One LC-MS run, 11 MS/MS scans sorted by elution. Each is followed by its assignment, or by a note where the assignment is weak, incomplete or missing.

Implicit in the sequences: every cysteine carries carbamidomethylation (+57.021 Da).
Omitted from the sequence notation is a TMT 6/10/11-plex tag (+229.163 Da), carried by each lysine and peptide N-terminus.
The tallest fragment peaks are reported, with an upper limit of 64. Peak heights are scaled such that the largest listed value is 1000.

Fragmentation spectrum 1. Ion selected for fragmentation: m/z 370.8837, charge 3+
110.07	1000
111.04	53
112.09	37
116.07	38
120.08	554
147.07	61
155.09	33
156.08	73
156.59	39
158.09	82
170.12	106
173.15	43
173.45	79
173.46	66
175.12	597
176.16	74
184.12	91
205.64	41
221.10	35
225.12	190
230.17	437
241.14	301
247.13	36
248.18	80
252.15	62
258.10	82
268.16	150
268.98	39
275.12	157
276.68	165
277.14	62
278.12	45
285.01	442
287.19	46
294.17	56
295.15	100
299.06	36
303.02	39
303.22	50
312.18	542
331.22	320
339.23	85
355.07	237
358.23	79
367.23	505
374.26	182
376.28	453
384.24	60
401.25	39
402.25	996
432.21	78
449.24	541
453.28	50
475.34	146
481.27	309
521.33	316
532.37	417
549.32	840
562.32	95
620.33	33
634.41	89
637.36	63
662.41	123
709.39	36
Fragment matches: 110.07 immonium H, 112.09 immonium R-NH3, 120.08 immonium F, 156.59 y2++, 158.09 y1-NH3, 175.12 y1, 225.12 y3++, 230.17 tag ion, 247.13 int. HH-CO, 275.12 int. HH, 294.17 y2-H2O, 295.15 y2-NH3, 303.22 a1, 312.18 y2, 331.22 b1, 374.26 a2, 384.24 b2-H2O, 402.25 b2, 432.21 y3-NH3, 449.24 y3, 521.33 a3, 549.32 b3, 562.32 y4, 634.41 a4, 662.41 b4, 709.39 y5
Sequences that fit:
1. TAFIHHR	firm
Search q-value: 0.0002
Source protein: Aladin (AAAS, Q9NRG9)
Species: Homo sapiens

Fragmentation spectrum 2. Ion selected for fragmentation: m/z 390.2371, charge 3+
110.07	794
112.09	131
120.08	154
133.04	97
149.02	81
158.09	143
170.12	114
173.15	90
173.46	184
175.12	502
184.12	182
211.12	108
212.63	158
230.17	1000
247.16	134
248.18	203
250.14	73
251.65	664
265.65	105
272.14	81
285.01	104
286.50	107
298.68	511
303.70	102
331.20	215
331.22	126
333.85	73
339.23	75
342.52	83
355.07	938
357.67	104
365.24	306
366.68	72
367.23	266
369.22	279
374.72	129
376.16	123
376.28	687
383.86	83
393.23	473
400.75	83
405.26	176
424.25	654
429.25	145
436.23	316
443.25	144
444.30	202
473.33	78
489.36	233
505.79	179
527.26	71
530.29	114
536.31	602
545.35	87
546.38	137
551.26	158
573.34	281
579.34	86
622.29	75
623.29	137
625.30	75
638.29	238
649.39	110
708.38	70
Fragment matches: 112.09 immonium R-NH3, 158.09 y1-NH3, 175.12 y1, 230.17 tag ion, 298.68 y5++, 331.22 b1, 369.22 y3, 400.75 b5++, 444.30 b2, 545.35 a3, 573.34 b3, 579.34 y5-NH3, 708.38 y6-NH3
Sequences that fit:
1. TLEARPPR	good
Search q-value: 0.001
Source protein: Cytosolic phospholipase A2 delta (PLA2G4D, Q86XP0)
Species: Homo sapiens

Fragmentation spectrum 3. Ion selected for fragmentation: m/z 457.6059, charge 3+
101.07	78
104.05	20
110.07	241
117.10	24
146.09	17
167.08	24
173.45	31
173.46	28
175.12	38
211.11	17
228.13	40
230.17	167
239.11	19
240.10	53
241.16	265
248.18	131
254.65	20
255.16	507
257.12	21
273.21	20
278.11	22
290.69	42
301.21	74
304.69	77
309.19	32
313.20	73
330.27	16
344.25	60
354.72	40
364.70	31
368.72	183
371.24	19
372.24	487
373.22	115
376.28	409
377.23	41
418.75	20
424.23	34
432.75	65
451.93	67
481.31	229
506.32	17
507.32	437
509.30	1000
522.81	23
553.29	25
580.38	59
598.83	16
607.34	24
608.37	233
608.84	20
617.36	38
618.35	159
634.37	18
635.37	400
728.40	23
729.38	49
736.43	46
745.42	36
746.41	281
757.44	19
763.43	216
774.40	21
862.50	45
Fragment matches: 101.07 immonium Q, 104.05 immonium M, 110.07 immonium H, 228.13 int. VQ, 230.17 tag ion, 255.16 b3++, 257.12 int. QQ, 273.21 a1, 301.21 b1, 304.69 b4++, 344.25 a2, 368.72 b5++, 372.24 b2, 376.28 y1, 424.23 b6-NH3++, 432.75 b6++, 451.93 p-NH3+++, 481.31 a3, 507.32 y2, 509.30 b3, 580.38 a4, 608.37 b4, 617.36 y3-H2O, 618.35 y3-NH3, 635.37 y3, 736.43 b5, 745.42 y4-H2O, 746.41 y4-NH3, 763.43 y4, 862.50 y5
Sequences that fit:
1. AAHVQQMK	firm
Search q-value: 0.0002
Source protein: Protein unc-13 homolog B (UNC13B, O14795)
Species: Homo sapiens

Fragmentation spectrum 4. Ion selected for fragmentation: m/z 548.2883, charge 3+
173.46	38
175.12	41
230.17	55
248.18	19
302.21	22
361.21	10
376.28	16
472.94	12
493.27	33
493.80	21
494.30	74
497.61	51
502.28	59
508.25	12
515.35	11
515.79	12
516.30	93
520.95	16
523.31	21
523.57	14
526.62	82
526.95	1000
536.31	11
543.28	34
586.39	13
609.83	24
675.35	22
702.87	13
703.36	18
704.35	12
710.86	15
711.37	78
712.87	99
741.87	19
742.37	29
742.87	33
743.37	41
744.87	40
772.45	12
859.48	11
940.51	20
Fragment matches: 175.12 y1, 230.17 tag ion, 302.21 y3++, 361.21 b1, 508.25 b2, 515.35 y2-NH3, 526.95 p-CH4SO+++, 586.39 y3-NH3, 772.45 y5-NH3, 859.48 y6-NH3
Sequences that fit:
1. MM(+15.99)MQSGEAKR	fair
2. M(+15.99)MMQSGEAKR	speculative
Source protein: ADP/ATP translocase 4 (SLC25A31, Q9H0C2)
Species: Homo sapiens

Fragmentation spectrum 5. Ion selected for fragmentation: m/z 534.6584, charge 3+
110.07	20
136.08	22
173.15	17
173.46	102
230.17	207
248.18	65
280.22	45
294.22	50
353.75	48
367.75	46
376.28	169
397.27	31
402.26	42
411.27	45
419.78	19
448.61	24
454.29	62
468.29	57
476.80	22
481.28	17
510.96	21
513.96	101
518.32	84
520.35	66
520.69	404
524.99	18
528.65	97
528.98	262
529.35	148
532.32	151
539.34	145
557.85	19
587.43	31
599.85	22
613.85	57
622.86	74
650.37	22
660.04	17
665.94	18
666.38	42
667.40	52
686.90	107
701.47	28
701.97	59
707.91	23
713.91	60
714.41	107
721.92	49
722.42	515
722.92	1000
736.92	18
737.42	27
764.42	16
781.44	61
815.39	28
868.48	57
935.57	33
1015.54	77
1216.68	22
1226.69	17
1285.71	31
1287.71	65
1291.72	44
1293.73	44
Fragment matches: 136.08 immonium Y, 230.17 tag ion, 294.22 b1++, 367.75 b2++, 376.28 y1, 411.27 b3++, 468.29 b4++, 528.65 p-H2O+++, 528.98 p-NH3+++, 532.32 b5++, 539.34 y2, 587.43 b1, 613.85 b6++, 650.37 y3-NH3, 667.40 y3, 764.42 y4-NH3, 781.44 y4, 868.48 y5, 935.57 b4, 1015.54 y6, 1226.69 b6
Sequences that fit:
1. KFSNQYK	firm
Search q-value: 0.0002
Source protein: Ras-related protein Rab-7a (RAB7A, P51149)
Species: Homo sapiens

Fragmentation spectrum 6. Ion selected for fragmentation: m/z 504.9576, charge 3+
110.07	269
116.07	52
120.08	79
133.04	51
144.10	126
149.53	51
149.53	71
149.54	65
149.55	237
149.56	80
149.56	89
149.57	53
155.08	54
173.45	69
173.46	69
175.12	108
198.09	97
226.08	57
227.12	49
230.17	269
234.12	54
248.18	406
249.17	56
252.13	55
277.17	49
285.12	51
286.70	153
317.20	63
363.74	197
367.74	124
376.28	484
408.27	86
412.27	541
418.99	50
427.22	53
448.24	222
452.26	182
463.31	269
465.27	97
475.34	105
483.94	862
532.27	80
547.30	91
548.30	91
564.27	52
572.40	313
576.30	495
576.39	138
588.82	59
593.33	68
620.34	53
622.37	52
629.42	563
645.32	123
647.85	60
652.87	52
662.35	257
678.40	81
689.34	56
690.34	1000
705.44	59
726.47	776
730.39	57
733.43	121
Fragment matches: 155.08 int. PG, 230.17 tag ion, 252.13 int. PPG, 286.70 y3++, 317.20 b1, 363.74 y5++, 376.28 y1, 412.27 y6++, 448.24 b2, 475.34 y2, 548.30 a3, 572.40 y3, 576.30 b3, 629.42 y4, 662.35 a4, 690.34 b4, 726.47 y5
Sequences that fit:
1. SMQNPPGPVK	firm
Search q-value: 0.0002
Source protein: Dynein axonemal heavy chain 3 (DNAH3, Q8TD57)
Species: Homo sapiens

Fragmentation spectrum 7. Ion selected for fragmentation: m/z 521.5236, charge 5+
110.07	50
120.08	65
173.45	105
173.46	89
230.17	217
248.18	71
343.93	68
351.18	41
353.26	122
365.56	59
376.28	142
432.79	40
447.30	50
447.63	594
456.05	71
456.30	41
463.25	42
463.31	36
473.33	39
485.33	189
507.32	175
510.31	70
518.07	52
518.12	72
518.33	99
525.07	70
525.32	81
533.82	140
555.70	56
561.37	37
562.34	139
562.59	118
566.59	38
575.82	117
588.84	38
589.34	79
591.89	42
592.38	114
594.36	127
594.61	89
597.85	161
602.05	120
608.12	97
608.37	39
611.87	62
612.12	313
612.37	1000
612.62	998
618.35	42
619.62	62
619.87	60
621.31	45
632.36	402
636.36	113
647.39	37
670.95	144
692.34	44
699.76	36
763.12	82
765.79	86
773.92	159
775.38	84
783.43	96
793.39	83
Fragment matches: 120.08 immonium F, 230.17 tag ion, 353.26 b3+++, 376.28 y1, 447.63 b6+++, 485.33 b7+++, 507.32 y2, 518.12 p-NH3^5, 518.33 p-NH3^5 iso1, 555.70 b9+++, 575.82 y7++, 618.35 y3-H2O, 632.36 y8++, 636.36 y3, 670.95 b6++, 699.76 b12+++, 773.92 y11++, 783.43 y4
Sequences that fit:
1. LKKPADIPNRFEMK	firm
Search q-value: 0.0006
Source protein: E3 ubiquitin-protein ligase NEDD4-like (NEDD4L, Q96PU5)
Species: Homo sapiens

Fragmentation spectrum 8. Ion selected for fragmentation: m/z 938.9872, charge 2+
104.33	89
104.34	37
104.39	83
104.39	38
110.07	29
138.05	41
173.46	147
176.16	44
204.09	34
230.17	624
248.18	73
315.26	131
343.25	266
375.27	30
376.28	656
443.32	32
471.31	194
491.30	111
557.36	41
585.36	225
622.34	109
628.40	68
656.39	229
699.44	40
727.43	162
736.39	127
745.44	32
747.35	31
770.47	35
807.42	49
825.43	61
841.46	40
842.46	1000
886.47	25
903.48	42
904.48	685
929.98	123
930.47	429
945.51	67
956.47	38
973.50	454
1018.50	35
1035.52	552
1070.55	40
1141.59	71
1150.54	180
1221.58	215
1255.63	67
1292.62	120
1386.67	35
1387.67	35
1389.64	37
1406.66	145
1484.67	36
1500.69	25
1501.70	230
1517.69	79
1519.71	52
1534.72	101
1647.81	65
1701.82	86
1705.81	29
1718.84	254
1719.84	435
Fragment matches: 230.17 tag ion, 315.26 a1, 343.25 b1, 376.28 y1, 443.32 a2, 471.31 b2, 491.30 y2, 557.36 a3, 585.36 b3, 622.34 y3, 628.40 a4, 656.39 b4, 699.44 a5, 727.43 b5, 736.39 y4, 807.42 y5, 825.43 b6-NH3, 842.46 b6, 886.47 y6-H2O, 904.48 y6, 929.98 p-H2O++, 930.47 p-NH3++, 945.51 a7, 956.47 b7-NH3, 973.50 b7, 1018.50 y7-NH3, 1035.52 y7, 1070.55 b8, 1141.59 b9, 1150.54 y8, 1221.58 y9, 1255.63 b10, 1292.62 y10, 1386.67 b11, 1387.67 b11 iso1, 1389.64 y11-NH3, 1406.66 y11, 1484.67 b12-NH3, 1501.70 b12, 1517.69 y12-NH3, 1534.72 y12
Sequences that fit:
1. LQNAADMPANMDK	firm
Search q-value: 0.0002
Source protein: Cytosolic purine 5'-nucleotidase (NT5C2, P49902)
Species: Homo sapiens

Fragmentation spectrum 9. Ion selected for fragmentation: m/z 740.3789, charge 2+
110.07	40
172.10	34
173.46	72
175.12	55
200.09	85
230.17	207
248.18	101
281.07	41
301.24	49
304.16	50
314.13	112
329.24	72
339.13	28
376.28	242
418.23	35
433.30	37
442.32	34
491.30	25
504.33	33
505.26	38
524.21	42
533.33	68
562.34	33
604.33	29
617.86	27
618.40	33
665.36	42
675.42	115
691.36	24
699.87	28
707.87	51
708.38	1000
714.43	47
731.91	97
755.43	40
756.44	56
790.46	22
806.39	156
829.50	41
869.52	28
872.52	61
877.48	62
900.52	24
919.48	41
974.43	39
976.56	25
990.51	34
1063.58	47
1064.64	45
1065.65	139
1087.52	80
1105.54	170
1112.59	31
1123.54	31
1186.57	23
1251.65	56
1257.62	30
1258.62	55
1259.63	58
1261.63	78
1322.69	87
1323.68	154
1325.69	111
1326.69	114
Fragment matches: 175.12 y1, 230.17 tag ion, 301.24 a1, 304.16 y2, 329.24 b1, 442.32 b2, 708.38 p-CH4SO++, 714.43 b5, 872.52 a6, 900.52 b6, 974.43 y8-CH4SO, 1087.52 y9-CH4SO, 1112.59 b8-CH4SO
Sequences that fit:
1. VLTGNWM(+15.99)EER	good
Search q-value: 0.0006
Source protein: Cilia- and flagella-associated protein 107 (CFAP107, Q8N1D5)
Species: Homo sapiens
Probably mixed in: GMSVSDLADK/2 at m/z 740.91, with 376.28 y1, 418.23 b2, 491.30 y2, 505.26 b3, 562.34 y3, 604.33 b4, 675.42 y4, 691.36 b5, 790.46 y5, 806.39 b6, 877.48 y6, 919.48 b7, 976.56 y7, 990.51 b8, 1063.58 y8, 1105.54 b9

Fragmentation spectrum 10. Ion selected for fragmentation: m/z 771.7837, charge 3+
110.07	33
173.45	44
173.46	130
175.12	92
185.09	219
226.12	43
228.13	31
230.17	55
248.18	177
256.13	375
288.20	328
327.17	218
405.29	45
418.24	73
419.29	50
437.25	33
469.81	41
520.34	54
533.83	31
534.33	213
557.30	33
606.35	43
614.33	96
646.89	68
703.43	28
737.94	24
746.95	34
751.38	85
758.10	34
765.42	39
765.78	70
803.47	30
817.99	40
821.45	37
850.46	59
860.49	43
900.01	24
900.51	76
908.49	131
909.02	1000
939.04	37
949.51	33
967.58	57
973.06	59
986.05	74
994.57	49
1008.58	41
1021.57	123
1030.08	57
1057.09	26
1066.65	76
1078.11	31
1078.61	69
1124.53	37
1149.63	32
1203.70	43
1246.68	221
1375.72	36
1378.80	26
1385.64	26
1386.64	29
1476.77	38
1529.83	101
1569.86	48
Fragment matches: 110.07 immonium H, 175.12 y1, 230.17 tag ion, 419.29 b3++, 437.25 y3, 469.81 b4++, 534.33 b5++, 646.89 b7++, 703.43 b8++, 737.94 b9-H2O++, 746.95 b9++, 765.78 p-H2O+++, 817.99 b11++, 821.45 y7, 908.49 y8, 939.04 b13++, 1021.57 y9, 1149.63 y10, 1246.68 y11, 1375.72 y12, 1476.77 y13
Sequences that fit:
1. KIHTEPQLSAALEYVR	firm
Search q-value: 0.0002
Source protein: Glutamine--tRNA ligase (QARS1, P47897)
Species: Homo sapiens

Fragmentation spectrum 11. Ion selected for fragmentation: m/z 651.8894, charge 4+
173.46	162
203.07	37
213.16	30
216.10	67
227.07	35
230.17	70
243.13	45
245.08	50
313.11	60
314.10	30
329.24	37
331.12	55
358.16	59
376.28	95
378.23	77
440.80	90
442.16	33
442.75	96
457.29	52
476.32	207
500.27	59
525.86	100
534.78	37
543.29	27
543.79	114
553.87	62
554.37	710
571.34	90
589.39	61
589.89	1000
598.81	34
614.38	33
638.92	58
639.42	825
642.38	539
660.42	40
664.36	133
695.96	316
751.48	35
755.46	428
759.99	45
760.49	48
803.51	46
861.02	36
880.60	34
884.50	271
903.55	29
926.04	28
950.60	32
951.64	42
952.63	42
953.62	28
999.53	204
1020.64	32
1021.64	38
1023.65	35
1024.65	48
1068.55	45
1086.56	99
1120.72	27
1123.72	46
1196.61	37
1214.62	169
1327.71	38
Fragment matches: 203.07 int. DS, 213.16 int. LV, 216.10 int. SQ, 227.07 int. ED-H2O, 230.17 tag ion, 243.13 int. LE, 245.08 int. ED, 313.11 int. DSQ-H2O, 329.24 b1, 331.12 int. DSQ, 358.16 int. LED, 376.28 y1, 440.80 y3++, 457.29 b2, 476.32 y4++, 525.86 y5++, 554.37 y6++, 571.34 b4, 589.89 y7++, 614.38 a5, 639.42 y8++, 642.38 b5, 695.96 y9++, 751.48 y10-NH3++, 755.46 b6, 759.99 y10++, 760.49 y10++ iso1, 803.51 y11++, 861.02 y12++, 880.60 y3, 884.50 b7, 951.64 y4, 999.53 b8, 1068.55 b9-H2O, 1086.56 b9, 1196.61 b10-H2O, 1214.62 b10, 1327.71 b11
Sequences that fit:
1. VQGGALEDSQLVAGVAFKK	firm
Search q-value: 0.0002
Source protein: T-complex protein 1 subunit eta (CCT7, Q99832)
Species: Homo sapiens

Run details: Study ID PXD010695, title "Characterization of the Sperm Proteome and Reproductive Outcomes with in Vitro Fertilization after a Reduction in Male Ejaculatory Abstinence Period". Origin (species): Homo sapiens. Sample details: material: sperm from semen; clinical group: normal. Enzyme used for proteolysis: trypsin. Setup: Orbitrap Fusion, HCD.